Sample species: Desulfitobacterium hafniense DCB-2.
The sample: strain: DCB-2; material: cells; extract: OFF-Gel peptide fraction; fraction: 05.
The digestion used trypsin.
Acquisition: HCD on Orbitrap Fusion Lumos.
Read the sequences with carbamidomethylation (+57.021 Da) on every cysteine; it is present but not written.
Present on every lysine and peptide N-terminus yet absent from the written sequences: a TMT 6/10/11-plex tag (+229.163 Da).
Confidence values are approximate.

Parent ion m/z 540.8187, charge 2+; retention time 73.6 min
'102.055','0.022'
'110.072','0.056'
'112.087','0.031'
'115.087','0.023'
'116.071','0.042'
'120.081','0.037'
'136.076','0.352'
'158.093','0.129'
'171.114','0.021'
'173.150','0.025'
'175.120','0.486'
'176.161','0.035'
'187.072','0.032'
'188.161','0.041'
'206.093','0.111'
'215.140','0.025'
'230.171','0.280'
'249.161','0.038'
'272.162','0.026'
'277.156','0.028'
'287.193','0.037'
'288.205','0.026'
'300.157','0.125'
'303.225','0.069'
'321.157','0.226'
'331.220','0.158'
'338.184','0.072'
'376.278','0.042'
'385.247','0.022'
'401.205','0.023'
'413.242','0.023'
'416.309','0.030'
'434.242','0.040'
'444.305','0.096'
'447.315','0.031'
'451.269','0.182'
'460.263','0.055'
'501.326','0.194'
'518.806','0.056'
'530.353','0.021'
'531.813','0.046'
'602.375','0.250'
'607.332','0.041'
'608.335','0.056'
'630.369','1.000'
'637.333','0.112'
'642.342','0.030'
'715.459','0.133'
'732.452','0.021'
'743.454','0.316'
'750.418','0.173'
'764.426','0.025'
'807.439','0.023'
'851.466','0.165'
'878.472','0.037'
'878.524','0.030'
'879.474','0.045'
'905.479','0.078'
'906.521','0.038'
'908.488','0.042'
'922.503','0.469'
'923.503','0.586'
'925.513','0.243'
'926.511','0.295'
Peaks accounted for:
- y1, 175.120
- y2, 338.184
- y3, 451.269
- y5, 637.333
- y6, 750.418
- b1, 331.220
- b2, 444.305
- b3, 501.326
- b4, 630.369
- b5, 743.454
- b6, 906.521
- y1-NH3, 158.093
- y2-NH3, 321.157
- y3-NH3, 434.242
- a1, 303.225
- a2, 416.309
- a4, 602.375
- a5, 715.459
- a6, 878.524
- precursor-H2O++, 531.813
- internal LG, 171.114
- internal GE, 187.072
- internal IY-CO, 249.161
- internal IY, 277.156
- internal LGE, 300.157
- internal LGEI, 413.242
- E immonium, 102.055
- R-NH3 immonium, 112.087
- Y immonium, 136.076
- cleaved tag, 230.171
Best candidate: TLGEIYR (prob. 99%)
Formula: C46[13C]4H82N11[15N]O14; Calculated mass: 1079.6178 Da; Precursor error: +4.7 ppm; Cleavages seen: 6 of 6; Species: Desulfitobacterium hafniense; Precursor neutral mass: 1079.623 Da; Residues the ladder does not order: none